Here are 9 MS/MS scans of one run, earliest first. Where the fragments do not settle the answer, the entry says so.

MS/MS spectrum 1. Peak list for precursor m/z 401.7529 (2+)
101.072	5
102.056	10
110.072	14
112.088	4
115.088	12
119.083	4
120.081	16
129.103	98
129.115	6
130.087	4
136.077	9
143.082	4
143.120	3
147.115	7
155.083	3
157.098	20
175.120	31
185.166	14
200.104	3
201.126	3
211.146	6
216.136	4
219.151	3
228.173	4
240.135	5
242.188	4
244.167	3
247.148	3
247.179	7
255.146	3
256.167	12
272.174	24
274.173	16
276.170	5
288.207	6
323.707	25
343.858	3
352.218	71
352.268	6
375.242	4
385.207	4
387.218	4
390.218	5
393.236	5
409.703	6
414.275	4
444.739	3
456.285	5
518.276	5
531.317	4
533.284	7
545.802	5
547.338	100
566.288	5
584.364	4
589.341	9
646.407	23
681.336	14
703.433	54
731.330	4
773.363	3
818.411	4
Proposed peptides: {"VGVRMLK": "outside chance, 30%"}
Fragment assignments: [(547.34, "y4"), (129.10, "a2"), (352.22, "y6(2+)"), (703.43, "y6"), (323.71, "y5(2+)"), (646.41, "y5"), (157.10, "b2"), (274.17, "y4(2+)"), (256.17, "b3"), (147.12, "y1"), (129.12, "imm(R)"), (393.24, "parent-NH3(2+)"), (242.19, "y2-H2O"), (387.22, "VRM internal"), (228.17, "a3"), (130.09, "y1-NH3"), (112.09, "imm(R-NH3)")]

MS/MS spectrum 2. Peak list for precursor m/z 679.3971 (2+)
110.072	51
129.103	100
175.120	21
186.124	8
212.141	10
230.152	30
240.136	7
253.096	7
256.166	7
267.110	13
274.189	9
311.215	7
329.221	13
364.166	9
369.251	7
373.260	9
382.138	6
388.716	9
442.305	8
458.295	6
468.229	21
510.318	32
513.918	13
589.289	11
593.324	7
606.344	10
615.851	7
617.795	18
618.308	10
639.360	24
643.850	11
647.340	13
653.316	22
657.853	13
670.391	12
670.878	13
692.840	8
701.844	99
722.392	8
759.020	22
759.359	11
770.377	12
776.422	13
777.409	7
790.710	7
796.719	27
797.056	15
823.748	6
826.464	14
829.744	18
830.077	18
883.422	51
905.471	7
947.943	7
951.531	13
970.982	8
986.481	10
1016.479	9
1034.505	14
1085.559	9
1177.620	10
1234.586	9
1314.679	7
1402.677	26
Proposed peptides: unidentified
Several fragments fit a peptide of similar m/z: TKVLKDHEPEHPAAEEEHEHVVR [z=4] - y1 175.12, b2 230.15, y2 274.19, b3 329.22, b4 442.31, y4 510.32, y5 639.36, y6 776.42, b8 951.53, y8 1034.51, b10 1177.62, y10 1234.59, b11 1314.68, y12 1402.68

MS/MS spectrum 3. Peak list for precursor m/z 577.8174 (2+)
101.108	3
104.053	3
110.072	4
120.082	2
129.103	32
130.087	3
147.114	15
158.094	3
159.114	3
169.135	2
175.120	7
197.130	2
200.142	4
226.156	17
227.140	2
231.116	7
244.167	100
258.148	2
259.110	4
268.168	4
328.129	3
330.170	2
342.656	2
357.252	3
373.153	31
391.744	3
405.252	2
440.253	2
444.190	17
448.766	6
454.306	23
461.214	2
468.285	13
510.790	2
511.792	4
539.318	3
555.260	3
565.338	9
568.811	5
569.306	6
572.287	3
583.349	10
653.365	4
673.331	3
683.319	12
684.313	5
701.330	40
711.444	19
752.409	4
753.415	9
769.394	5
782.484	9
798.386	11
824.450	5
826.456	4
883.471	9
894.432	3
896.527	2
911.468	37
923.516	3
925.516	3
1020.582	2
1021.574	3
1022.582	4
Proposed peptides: {"DEAGNLTPLPK": "uncertain, 55%"}
Fragment assignments: [(244.17, "y2"), (129.10, "y1-H2O"), (454.31, "y4"), (226.16, "y2-H2O"), (147.11, "y1"), (782.48, "y7"), (568.81, "parent-H2O(2+)"), (130.09, "y1-NH3"), (391.74, "y7(2+)"), (101.11, "imm(K)"), (894.43, "b9-NH3"), (1021.57, "y10-H2O"), (357.25, "y3"), (227.14, "y2-NH3")]

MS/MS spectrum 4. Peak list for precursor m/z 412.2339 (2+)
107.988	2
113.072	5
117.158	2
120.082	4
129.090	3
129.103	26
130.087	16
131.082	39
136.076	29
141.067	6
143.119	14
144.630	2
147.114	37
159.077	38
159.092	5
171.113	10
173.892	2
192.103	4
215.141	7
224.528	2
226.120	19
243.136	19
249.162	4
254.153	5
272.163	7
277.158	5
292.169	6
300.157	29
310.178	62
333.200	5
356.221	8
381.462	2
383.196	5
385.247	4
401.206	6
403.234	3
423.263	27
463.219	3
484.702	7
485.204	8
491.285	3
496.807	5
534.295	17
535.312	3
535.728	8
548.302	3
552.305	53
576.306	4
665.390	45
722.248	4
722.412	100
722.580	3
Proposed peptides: {"TVALYEK": "uncertain, 40%", "TVALEYK": "outside chance, 15%"}
Fragment assignments under the best match: [(722.41, "y6"), (552.31, "y4"), (147.11, "y1"), (136.08, "imm(Y)"), (129.10, "y1-H2O"), (534.30, "y4-H2O"), (130.09, "y1-NH3"), (272.16, "b3"), (254.15, "b3-H2O"), (385.25, "b4")]

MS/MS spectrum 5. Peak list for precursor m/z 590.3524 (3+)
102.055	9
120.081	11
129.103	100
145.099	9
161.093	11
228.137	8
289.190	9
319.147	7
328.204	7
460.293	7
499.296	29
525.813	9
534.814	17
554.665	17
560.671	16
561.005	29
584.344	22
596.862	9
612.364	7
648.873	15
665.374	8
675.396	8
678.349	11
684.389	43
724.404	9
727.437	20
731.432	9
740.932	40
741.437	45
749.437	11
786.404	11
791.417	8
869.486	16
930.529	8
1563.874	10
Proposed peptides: none found

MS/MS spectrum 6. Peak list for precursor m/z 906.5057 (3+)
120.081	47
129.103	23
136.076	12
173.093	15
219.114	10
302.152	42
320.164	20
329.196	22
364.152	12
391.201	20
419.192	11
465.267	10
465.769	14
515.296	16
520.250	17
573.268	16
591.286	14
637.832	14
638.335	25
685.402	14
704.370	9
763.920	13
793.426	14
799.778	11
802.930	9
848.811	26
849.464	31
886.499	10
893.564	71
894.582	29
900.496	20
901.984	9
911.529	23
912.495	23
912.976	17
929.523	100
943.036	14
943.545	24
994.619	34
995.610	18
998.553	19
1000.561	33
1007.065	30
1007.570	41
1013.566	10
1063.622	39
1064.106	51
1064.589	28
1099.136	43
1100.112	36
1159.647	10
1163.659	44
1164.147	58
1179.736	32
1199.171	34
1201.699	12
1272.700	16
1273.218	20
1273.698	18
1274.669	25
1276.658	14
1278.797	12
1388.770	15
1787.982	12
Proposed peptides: not identified
Several fragments fit a peptide of similar m/z: TMLRPQAITFDIQSLAPFAVSVPGR [z=3] - y3 329.20, y5 515.30, y7 685.40, y9 929.52, y10 1000.56

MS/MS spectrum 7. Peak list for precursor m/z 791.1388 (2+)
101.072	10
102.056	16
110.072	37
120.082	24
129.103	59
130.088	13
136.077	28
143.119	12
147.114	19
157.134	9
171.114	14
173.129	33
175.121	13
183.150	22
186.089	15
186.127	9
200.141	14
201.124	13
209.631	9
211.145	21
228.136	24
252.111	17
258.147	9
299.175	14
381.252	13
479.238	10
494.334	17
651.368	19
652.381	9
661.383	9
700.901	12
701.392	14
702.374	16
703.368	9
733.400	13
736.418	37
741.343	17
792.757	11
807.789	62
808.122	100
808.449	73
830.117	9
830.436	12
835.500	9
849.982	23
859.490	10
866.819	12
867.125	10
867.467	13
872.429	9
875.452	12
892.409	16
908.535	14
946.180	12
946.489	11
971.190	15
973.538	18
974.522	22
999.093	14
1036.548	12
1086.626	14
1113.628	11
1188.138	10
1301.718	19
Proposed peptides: unassigned
Several fragments fit a peptide of similar m/z: IGLPLPITGSEATFGKDMQNAINLAVSQINAKGGVDGKK [z=5] - y1 147.11, b2 171.11, b4 381.25, b5 494.33, y10 973.54, y11 1086.63, y13 1301.72

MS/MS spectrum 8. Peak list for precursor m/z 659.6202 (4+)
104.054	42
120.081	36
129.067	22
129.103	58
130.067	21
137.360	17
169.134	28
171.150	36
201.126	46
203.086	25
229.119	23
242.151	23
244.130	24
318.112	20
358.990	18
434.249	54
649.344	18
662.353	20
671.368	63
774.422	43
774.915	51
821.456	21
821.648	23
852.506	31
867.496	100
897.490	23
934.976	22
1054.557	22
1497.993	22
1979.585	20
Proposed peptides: not identified

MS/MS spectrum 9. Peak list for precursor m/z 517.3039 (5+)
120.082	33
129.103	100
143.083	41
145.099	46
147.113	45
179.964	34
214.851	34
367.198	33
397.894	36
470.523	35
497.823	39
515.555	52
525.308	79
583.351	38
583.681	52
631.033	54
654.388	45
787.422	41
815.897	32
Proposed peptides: none found

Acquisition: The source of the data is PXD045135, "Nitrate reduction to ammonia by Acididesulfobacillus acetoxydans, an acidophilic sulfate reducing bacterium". The sample was taken from Acididesulfobacillus acetoxydans. Sample conditions: strain: DSM 29876; material: cells; medium: anoxic basal medium with glycerol and yeast extract; time: mid-exponential phase; treatment: sulfate as electron acceptor (20 mM sulfate). For digestion, trypsin was used. Fragment spectra were generated by HCD and measured on Orbitrap Exploris 480.